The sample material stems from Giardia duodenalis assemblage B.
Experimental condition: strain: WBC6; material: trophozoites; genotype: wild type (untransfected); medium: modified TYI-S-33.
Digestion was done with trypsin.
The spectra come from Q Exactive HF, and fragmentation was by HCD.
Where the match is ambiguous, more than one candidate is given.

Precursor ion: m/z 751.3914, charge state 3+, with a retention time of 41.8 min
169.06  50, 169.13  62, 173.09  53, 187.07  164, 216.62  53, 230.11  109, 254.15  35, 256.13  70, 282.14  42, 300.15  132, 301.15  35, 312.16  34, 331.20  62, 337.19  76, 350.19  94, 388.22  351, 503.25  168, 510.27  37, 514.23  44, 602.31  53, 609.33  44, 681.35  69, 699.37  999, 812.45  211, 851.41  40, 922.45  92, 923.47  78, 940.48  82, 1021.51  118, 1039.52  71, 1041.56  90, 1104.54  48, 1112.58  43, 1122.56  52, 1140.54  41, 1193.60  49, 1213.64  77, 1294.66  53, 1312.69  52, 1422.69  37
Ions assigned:
331.20	y3
388.22	y4
503.25	y5
602.31	y6
699.37	y7
350.19	y7++
812.45	y8
1041.56	y10
1112.58	y11
1213.64	y12
187.07	b2
300.15	b3
1039.52	b10
681.35	y7-H2O
169.06	b2-H2O
282.14	b3-H2O
514.23	b5-H2O
851.41	b8-H2O
922.45	b9-H2O
1021.51	b10-H2O
1122.56	b11-H2O
1193.60	b12-H2O
1422.69	b14-H2O
173.09	int(TA)
230.11	int(TQ)
312.16	int(PVD)
What it could be:
- EGLMTTVHAVTATQLPVDGPSK [99%]
Modifications: none; Theoretical neutral mass: 2251.1518 Da; Precursor error: +0.2 ppm; Backbone bonds with an ion: 11 of 21; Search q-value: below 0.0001; Observed mass: 2251.152 Da